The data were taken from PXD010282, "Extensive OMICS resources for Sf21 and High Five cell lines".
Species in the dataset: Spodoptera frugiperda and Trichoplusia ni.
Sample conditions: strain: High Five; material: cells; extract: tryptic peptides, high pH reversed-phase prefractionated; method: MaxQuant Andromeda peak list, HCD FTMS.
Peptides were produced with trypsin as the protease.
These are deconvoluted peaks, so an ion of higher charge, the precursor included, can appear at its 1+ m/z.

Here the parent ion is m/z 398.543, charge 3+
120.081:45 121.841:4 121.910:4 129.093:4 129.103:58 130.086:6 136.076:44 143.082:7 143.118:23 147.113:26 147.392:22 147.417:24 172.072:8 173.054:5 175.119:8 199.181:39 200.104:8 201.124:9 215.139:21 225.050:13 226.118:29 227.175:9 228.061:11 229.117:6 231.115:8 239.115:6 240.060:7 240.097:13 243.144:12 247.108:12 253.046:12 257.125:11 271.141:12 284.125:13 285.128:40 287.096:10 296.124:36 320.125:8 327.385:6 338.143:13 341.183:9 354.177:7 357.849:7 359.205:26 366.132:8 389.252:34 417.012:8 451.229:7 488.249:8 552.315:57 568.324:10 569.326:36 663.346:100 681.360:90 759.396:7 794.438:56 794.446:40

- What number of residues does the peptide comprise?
  Residue count: 10.

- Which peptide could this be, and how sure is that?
  NGDLLEYNKK, probability 99%

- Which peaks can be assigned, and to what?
  129.10 = y1-18, 130.09 = y1-17, 136.08 = Y immonium, 147.11 = y1, 172.07 = b2, 287.10 = b3, 341.18 = y5^2, 389.25 = y3, 552.32 = y4, 663.35 = y5-18, 681.36 = y5, 794.44 = y6

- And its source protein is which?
  Talin-1 (LOC118280010, A0A9R0F135, Spodoptera frugiperda), residues 78 to 87; the same sequence is also encoded elsewhere (other genes: 2).

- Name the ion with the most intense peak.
  The peak at m/z 663.346 belongs to y5-18, i.e. the last 5 residues (EYNKK), charge 1+ after loss of water.